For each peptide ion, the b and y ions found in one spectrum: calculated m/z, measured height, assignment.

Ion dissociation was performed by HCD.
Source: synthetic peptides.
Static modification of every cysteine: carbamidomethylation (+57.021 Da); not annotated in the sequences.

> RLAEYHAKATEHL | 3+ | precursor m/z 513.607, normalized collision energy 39
132.102 55 y(1)
269.161 402 y(2)
270.192 13 b(2)
341.230 69 b(3)
385.214 12 y(7) 2+
385.701 326 b(6) 2+
398.203 40 y(3)
421.219 74 b(7) 2+
453.743 24 y(8) 2+
470.272 810 b(4)
485.267 118 b(8) 2+
499.251 57 y(4)
520.785 89 b(9) 2+
570.288 137 y(5)
571.309 60 b(10) 2+
633.336 999 b(5)
635.831 66 b(11) 2+
698.383 83 y(6)
704.360 26 b(12) 2+
769.420 97 y(7)
770.394 181 b(6)
841.432 93 b(7)
906.479 19 y(8)

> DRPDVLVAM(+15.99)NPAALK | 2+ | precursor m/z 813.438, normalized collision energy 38
147.113 834 y(1)
260.197 579 y(2)
272.135 317 b(2)
331.234 452 y(3)
369.188 111 b(3)
398.222 482 b(7) 2+
402.271 69 y(4)
433.740 500 b(8) 2+
484.215 717 b(4)
499.324 511 y(5)
507.258 218 b(9) 2+
564.279 103 b(10) 2+
583.283 413 b(5)
612.806 34 b(11) 2+
613.367 61 y(6)
696.367 805 b(6)
795.436 999 b(7)
831.439 48 y(8)
866.473 749 b(8)
1013.508 344 b(9)
1127.551 640 b(10)
1295.641 38 b(12)
1366.678 43 b(13)

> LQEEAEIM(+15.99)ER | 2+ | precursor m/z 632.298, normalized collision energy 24
175.119 24 y(1)
242.150 754 b(2)
304.162 35 y(2)
371.193 169 b(3)
382.684 7 y(6) 2+
447.205 2 y(7) 2+
451.197 122 y(3)
500.235 80 b(4)
511.727 21 y(8) 2+
564.281 157 y(4)
571.272 49 b(5)
575.756 140 y(9) 2+
693.324 200 y(5)
700.315 40 b(6)
764.361 270 y(6)
813.399 17 b(7)
893.403 263 y(7)
960.434 10 b(8)
1022.446 999 y(8)
1089.477 5 b(9)
1150.505 13 y(9)

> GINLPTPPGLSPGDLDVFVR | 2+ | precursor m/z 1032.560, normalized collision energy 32
171.113 137 b(2)
175.119 33 y(1)
274.187 9 y(2)
285.156 616 b(3)
398.240 84 b(4)
421.256 29 y(3)
495.293 28 b(5)
520.324 142 y(4)
552.788 2 y(10) 2+
596.340 38 b(6)
635.351 13 y(5)
686.367 55 y(13) 2+
693.393 5 b(7)
734.893 999 y(14) 2+
748.435 119 y(6)
785.417 10 y(15) 2+
790.446 4 b(8)
833.944 24 y(16) 2+
847.467 4 b(9)
863.462 5 y(7)
890.486 20 y(17) 2+
920.484 12 y(8)
960.551 10 b(10)
1017.536 128 y(9)
1047.583 5 b(11)
1104.568 113 y(10)
1217.652 18 y(11)
1274.674 50 y(12)
1371.727 87 y(13)
1468.779 229 y(14)
1569.827 34 y(15)
1666.880 220 y(16)

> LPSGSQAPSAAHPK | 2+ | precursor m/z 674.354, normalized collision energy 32
147.113 114 y(1)
211.144 143 b(2)
244.166 771 y(2)
298.176 64 b(3)
355.198 67 b(4)
381.224 120 y(3)
442.230 46 b(5)
452.262 31 y(4)
523.299 44 y(5)
525.770 34 y(11) 2+
552.775 85 b(12) 2+
570.288 77 b(6)
610.331 73 y(6)
617.812 999 y(13) 2+
641.325 131 b(7)
707.383 753 y(7)
778.421 415 y(8)
906.479 130 y(9)
967.484 136 b(11)
993.511 130 y(10)
1050.533 217 y(11)
1104.543 288 b(12)
1137.565 497 y(12)
1234.617 31 y(13)

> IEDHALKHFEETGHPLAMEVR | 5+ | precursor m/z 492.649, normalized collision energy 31
175.119 178 y(1)
243.134 71 b(2)
248.114 36 b(4) 2+
274.187 410 y(2)
358.161 19 b(3)
403.230 158 y(3)
408.226 907 y(7) 2+
472.751 42 b(8) 2+
476.755 32 y(8) 2+
495.220 30 b(4)
505.914 50 y(13) 3+
534.270 229 y(4)
546.285 41 b(9) 2+
548.930 67 b(14) 3+
551.600 115 y(14) 3+
555.790 117 y(10) 2+
581.281 68 b(15) 3+
594.298 73 y(15) 3+
605.308 999 y(5)
610.807 32 b(10) 2+
618.976 48 b(16) 3+
620.311 129 y(11) 2+
631.993 54 y(16) 3+
642.655 69 b(17) 3+
655.672 141 y(17) 3+
675.328 33 b(11) 2+
684.832 120 y(12) 2+
718.392 292 y(6)
754.362 121 b(13) 2+
758.367 207 y(13) 2+
815.444 384 y(7)
822.892 51 b(14) 2+

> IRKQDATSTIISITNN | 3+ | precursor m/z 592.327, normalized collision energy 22
133.061 424 y(1)
247.104 325 y(2)
270.192 36 b(2)
348.151 177 y(3)
461.235 36 y(4)
501.272 46 b(9) 2+
557.814 245 b(10) 2+
614.356 626 b(11) 2+
657.872 706 b(12) 2+
661.352 39 y(6)
714.414 999 b(13) 2+
764.938 885 b(14) 2+
774.436 35 y(7)
813.458 119 b(7)
821.960 418 b(15) 2+

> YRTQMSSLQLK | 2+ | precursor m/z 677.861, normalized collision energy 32
147.113 612 y(1)
260.197 531 y(2)
320.172 35 b(2)
388.255 58 y(3)
548.266 33 b(9) 2+
549.278 36 b(4)
680.318 150 b(5)
767.350 121 b(6)
854.383 416 b(7)
967.467 539 b(8)
1035.550 66 y(9)
1095.525 999 b(9)
1208.609 293 b(10)

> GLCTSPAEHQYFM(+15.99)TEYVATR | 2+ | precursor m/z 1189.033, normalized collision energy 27
175.119 173 y(1)
347.204 162 y(3)
446.272 132 y(4)
609.336 227 y(5)
816.356 160 b(8)
929.925 999 y(15) 2+
953.415 196 b(9)
973.441 135 y(16) 2+
1023.965 154 y(17) 2+
1081.473 181 b(10)
1103.980 363 y(18) 2+
1133.530 271 y(9)
1244.536 141 b(11)
1296.593 326 y(10)
1424.651 180 y(11)
1561.710 210 y(12)

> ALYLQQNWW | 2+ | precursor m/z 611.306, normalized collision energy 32
185.128 327 b(2)
205.097 999 y(1)
348.192 592 b(3)
391.176 208 y(2)
461.276 120 b(4)
717.393 110 b(6)
831.436 154 b(7)
1017.515 201 b(8)

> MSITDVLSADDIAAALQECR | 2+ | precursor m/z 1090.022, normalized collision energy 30
175.119 97 y(1)
219.080 119 b(2)
332.164 102 b(3)
335.150 222 y(2)
433.212 103 b(4)
464.192 245 y(3)
548.238 291 b(5)
592.251 356 y(4)
647.307 211 b(6)
705.335 408 y(5)
760.391 76 b(7)
776.372 456 y(6)
847.409 509 y(7)
847.423 509 b(8)
918.446 714 y(8)
918.460 714 b(9)
1031.530 350 y(9)
1033.487 23 b(10)
1146.557 304 y(10)
1148.514 57 b(11)
1261.584 547 y(11)
1261.598 547 b(12)
1332.621 500 y(12)
1332.635 500 b(13)
1419.653 999 y(13)
1532.737 572 y(14)
1631.806 61 y(15)
1746.833 29 y(16)

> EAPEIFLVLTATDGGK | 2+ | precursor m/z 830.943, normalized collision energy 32
147.113 234 y(1)
261.156 282 y(3)
427.182 134 b(4)
540.266 119 b(5)
548.267 365 y(6)
649.315 540 y(7)
730.903 255 y(14) 2+
762.399 999 y(8)
861.468 751 y(9)
974.552 686 y(10)
1121.620 853 y(11)
1234.704 306 y(12)

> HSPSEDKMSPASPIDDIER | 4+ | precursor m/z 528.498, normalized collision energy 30
175.119 115 y(1)
225.098 293 b(2)
304.162 57 y(2)
417.246 176 y(3)
429.222 566 y(7) 2+
451.203 22 b(13) 3+
472.738 23 y(8) 2+
500.214 162 b(9) 2+
532.273 218 y(4)
538.226 16 b(5)
584.259 217 b(11) 2+
627.775 371 b(12) 2+
647.299 999 y(5)
653.253 27 b(6)
760.384 314 y(6)
857.436 227 y(7)
944.468 18 y(8)
999.420 18 b(9)